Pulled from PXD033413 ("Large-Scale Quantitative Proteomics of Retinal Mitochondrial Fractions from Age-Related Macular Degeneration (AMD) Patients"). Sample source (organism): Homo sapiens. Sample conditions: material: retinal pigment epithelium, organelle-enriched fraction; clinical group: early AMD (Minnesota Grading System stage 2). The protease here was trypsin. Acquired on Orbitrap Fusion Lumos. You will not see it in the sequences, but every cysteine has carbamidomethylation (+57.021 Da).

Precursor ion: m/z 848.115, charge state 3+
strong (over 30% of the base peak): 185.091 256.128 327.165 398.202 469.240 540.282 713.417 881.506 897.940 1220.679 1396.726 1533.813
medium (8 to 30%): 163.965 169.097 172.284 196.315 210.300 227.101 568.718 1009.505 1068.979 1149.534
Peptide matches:
1. SPAAAPSRSSPAQTRPAGRPQQPAR | 60%
Measured neutral mass: 2541.323 Da
Annotated peaks: {"b2": 185.09, "b3": 256.13, "b4": 327.17, "b5": 398.20, "b11": 1009.51, "y14": 1533.81}